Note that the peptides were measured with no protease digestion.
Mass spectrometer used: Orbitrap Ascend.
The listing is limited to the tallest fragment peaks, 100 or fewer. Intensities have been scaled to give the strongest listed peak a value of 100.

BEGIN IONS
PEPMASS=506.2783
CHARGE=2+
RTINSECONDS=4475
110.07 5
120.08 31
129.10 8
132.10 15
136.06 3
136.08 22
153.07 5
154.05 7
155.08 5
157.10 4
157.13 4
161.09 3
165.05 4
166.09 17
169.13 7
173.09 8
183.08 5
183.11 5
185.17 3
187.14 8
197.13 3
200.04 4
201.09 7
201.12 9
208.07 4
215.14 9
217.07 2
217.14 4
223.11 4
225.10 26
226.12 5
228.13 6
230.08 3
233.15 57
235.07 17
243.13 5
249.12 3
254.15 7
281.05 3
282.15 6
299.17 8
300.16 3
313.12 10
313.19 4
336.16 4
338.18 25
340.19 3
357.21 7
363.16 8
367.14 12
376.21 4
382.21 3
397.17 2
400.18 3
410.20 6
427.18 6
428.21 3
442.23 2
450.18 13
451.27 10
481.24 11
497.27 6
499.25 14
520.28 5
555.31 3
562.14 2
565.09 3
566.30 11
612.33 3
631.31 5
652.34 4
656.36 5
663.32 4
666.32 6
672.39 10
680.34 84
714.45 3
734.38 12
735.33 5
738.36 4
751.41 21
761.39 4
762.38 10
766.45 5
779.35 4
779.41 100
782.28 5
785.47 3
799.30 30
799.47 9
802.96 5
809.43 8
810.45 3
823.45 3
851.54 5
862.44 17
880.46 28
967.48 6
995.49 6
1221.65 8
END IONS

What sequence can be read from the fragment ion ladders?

The neutral mass is 1010.542 Da for the 2+ precursor at m/z 506.2783.

b ladder, starting at 1.007 for a proton, read from the N-terminus:
b2 225.10: +224.09 = a gap consistent with H + S
b3 338.18: +113.08 = L/I
b4 451.27: +113.09 = L/I
b5 566.30: +115.03 = D
b6 680.34: +114.04 = N
b7 779.41: +99.07 = V
b8 880.46: +101.05 = T
Gap from the last b ion to MH+ - H2O: 113.08 = L/I

These singly charged ions give only part of the sequence: {224.09}LLDNVTL. Any L could be I.

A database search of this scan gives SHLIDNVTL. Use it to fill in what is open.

224.09: SH, 224.091 by calculation
Its calculated mass is 1010.540 Da, and the precursor gives 1010.542.

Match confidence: confident
Explained peaks: {"132.10": "y1+ +L", "233.15": "y2+ +T", "225.10": "b2+ +SH", "338.18": "b3+ +L", "451.27": "b4+ +I", "566.30": "b5+ +D", "680.34": "b6+ +N", "779.41": "b7+ +V", "880.46": "b8+ +T", "215.14": "y2-H2O+", "656.36": "y6-H2O+", "663.32": "b6-NH3+", "761.39": "b7-H2O+", "762.38": "b7-NH3+", "862.44": "b8-H2O+", "652.34": "a6+", "751.41": "a7+", "497.27": "precursor-H2O++", "183.11": "internal VT-H2O", "201.12": "internal VT", "230.08": "internal DN", "442.23": "internal IDNV", "110.07": "immonium H"}
Likely co-fragmented peptide: EAVQAISM(ox)F, 2+, precursor 506.24. Ions: y1+ 166.09, b2+ 201.09, b3+ 300.16, y2+ 313.12, b4+ 428.21, b5+ 499.25, b6+ 612.33